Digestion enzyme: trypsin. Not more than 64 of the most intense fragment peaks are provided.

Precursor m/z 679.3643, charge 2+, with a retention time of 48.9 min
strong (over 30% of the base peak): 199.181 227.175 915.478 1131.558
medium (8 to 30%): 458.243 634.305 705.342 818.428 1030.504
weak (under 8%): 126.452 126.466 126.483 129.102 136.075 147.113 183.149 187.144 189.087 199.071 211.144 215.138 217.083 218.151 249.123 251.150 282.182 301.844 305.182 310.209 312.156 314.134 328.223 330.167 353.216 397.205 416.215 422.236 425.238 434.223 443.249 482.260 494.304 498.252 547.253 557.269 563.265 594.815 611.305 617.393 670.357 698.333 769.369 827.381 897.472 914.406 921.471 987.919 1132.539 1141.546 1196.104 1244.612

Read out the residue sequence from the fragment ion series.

At charge 2+, a precursor m/z of 679.3643 gives a neutral mass of 1356.714 Da.

y series (read from the C-terminus; start 19.018, water plus a proton):
y1 147.113: +128.095 = K
y2 218.151: +71.038 = A
y3 305.182: +87.031 = S
y4 434.223: +129.041 = E
y5 563.265: +129.042 = E
y6 634.305: +71.040 = A
y7 705.342: +71.037 = A
y8 818.428: +113.086 = L/I
y9 915.478: +97.050 = P
y10 1030.504: +115.026 = D
y11 1131.558: +101.054 = T
Between the last y ion and the whole peptide (MH+): 226.16 = tentatively L/I + L/I

b series (read from the N-terminus; start 1.007, a proton):
b2 227.175: +226.168 = tentatively L/I + L/I
b3 328.223: +101.048 = T
b4 443.249: +115.026 = D

These steps get as far as <gap 226.168>TDPLAAEESAK, leaving the gaps open. Each L may be isoleucine.

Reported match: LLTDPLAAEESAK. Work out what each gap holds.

LL weighs 226.168, for the gap of 226.168.
Its calculated mass is 1356.714 Da, and the precursor gives 1356.714.

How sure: 99%
Peaks accounted for:
* 147.113 = y1
* 218.151 = y2
* 305.182 = y3
* 434.223 = y4
* 563.265 = y5
* 634.305 = y6
* 705.342 = y7
* 818.428 = y8
* 915.478 = y9
* 458.243 = y9²⁺
* 1030.504 = y10
* 1131.558 = y11
* 227.175 = b2
* 328.223 = b3
* 443.249 = b4
* 129.102 = y1-H2O
* 416.215 = y4-H2O
* 897.472 = y9-H2O
* 557.269 = y11-H2O²⁺
* 310.209 = b3-H2O
* 425.238 = b4-H2O
* 199.181 = a2
* 670.357 = precursor-H2O²⁺
* 183.149 = internal PL-CO
* 187.144 = internal LT-CO
* 189.087 = internal TD-CO
* 199.071 = internal TD-H2O
* 211.144 = internal PL
* 215.138 = internal LT
* 217.083 = internal TD
* 282.182 = internal PLA
* 312.156 = internal LTD-H2O
* 314.134 = internal TDP
* 330.167 = internal LTD
* 353.216 = internal PLAA
* 397.205 = internal DPLA
* 482.260 = internal PLAAE
* 611.305 = internal PLAAEE